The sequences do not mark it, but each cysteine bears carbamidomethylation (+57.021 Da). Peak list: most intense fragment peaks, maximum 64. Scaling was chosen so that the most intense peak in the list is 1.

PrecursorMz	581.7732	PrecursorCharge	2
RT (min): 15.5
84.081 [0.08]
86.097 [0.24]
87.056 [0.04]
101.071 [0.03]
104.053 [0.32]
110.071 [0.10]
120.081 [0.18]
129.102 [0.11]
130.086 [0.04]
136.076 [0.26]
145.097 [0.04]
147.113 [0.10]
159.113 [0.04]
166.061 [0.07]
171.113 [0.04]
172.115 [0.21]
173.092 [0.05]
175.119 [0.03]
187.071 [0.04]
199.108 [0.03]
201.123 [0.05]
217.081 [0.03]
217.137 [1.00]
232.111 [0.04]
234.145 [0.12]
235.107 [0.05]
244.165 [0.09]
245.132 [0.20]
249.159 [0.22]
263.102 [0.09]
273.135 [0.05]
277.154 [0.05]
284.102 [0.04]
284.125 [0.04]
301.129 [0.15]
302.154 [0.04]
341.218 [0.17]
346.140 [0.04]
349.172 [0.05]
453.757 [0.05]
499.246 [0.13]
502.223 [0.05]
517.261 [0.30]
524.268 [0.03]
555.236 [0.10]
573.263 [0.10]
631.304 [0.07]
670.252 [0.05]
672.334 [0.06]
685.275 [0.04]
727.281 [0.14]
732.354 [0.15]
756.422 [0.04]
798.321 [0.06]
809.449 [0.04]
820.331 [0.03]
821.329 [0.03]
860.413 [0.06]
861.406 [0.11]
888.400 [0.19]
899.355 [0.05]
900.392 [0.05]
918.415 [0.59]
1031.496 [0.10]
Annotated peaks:
- 84.081: immonium K-NH3
- 86.097: immonium L/I
- 87.056: immonium N
- 104.053: immonium M
- 129.102: y1-H2O+
- 130.086: y1-NH3+
- 147.113: y1+
- 171.113: internal LG
- 187.071: internal GE
- 217.137: a2+
- 234.145: y2+
- 245.132: b2+
- 284.125: internal PAD
- 302.154: b3+
- 349.172: y3+
- 499.246: y5-H2O+
- 517.261: y5+
- 573.263: p-NH3++
- 631.304: y6+
- 732.354: y7+
- 918.415: y9+
- 1031.496: y10+
Suggested sequence: MLGETNPADSK
Posterior probability: 99%
Mods: none; Elemental formula: C47H79N13O19S; Calculated monoisotopic mass: 1161.5336 Da; Precursor error: -1.5 ppm; Cleavages seen: 9 of 10; Observed mass: 1161.532 Da; Stretches of unproven order: P7-A8

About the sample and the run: This sample is of Homo sapiens origin. Recorded for this sample: run type: fraction series; strain: Hep3B; material: cells; health: hepatocellular carcinoma; method: Q Exactive, data-dependent LC-MS/MS; fraction: fraction 20. Which fragmentation method? HCD.